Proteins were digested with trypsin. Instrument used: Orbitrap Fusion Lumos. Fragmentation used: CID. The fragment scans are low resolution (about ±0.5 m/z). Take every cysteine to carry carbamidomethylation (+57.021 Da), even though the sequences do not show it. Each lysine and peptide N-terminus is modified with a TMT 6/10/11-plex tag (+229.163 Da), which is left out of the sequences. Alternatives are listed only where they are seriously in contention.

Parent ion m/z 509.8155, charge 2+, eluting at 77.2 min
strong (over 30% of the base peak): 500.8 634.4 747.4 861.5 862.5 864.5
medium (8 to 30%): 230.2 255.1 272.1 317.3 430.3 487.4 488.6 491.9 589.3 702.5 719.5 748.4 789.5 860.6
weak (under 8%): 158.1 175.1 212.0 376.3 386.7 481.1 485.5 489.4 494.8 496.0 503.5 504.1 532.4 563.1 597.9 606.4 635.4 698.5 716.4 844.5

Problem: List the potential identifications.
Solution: SLGFLPR
Reliability: 99%

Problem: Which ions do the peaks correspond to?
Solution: 175.1 [y1], 272.1 [y2], 532.4 [y4], 589.3 [y5], 702.5 [y6], 317.3 [b1], 430.3 [b2], 487.4 [b3], 634.4 [b4], 747.4 [b5], 844.5 [b6], 158.1 [y1-NH3], 255.1 [y2-NH3], 606.4 [a4], 719.5 [a5], 500.8 [prec-H2O++], 635.4 [b4 M+1], 748.4 [b5 M+1]

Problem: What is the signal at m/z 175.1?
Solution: The peak at m/z 175.1 is assigned to y1, which represents the last residue (R), charge 1+.

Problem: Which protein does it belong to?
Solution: Large ribosomal subunit protein uL3 (RPL3, P39023), residues 13 to 19.

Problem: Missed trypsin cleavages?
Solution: None were missed.